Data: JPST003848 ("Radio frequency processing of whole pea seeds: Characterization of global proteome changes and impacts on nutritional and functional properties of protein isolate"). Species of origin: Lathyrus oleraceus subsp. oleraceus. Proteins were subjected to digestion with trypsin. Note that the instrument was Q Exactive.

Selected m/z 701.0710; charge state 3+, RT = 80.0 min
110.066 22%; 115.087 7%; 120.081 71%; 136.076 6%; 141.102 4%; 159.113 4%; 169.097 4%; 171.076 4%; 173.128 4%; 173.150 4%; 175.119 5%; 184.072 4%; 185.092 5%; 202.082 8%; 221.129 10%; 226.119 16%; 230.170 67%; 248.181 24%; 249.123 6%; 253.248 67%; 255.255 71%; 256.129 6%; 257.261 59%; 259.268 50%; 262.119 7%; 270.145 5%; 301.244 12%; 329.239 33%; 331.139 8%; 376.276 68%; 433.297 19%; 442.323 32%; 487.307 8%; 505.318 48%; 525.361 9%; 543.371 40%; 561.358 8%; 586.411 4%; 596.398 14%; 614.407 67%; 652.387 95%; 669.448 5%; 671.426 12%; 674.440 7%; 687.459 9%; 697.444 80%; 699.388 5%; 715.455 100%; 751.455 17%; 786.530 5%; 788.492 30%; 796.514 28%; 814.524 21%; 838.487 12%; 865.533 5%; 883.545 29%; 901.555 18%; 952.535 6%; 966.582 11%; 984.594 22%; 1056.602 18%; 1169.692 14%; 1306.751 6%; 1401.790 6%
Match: [+229.1629]-VLTATVSTFNSVFEK[+229.1629]
Match probability: 0.99
Mods: a TMT 6/10/11-plex tag on the N-terminus and a TMT 6/10/11-plex tag on K15
Theoretical neutral mass: 2100.1873 Da
Bond coverage: 13 of 14
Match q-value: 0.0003
Organism: Pisum sativum
Observed mass: 2100.191 Da
Residues whose order the peaks leave open: T8-F9
Ion assignments: 120.081 (F immonium) | 184.072 (internal-NS-H2O) | 202.082 (internal-NS) | 221.129 (internal-TF-CO) | 230.170 (cleaved tag) | 249.123 (internal-TF) | 262.119 (internal-FN) | 301.244 (a(1)) | 329.239 (b(1)) | 376.276 (y(1)) | 442.323 (b(2)) | 487.307 (y(2)-H2O) | 505.318 (y(2)) | 525.361 (b(3)-H2O) | 543.371 (b(3)) | 586.411 (a(4)) | 596.398 (b(4)-H2O) | 614.407 (b(4)) | 652.387 (y(3)) | 687.459 (a(5)) | 697.444 (b(5)-H2O) | 715.455 (b(5)) | 751.455 (y(4)) | 786.530 (a(6)) | 796.514 (b(6)-H2O) | 814.524 (b(6)) | 838.487 (y(5)) | 883.545 (b(7)-H2O) | 901.555 (b(7)) | 952.535 (y(6)) | 984.594 (b(8)-H2O)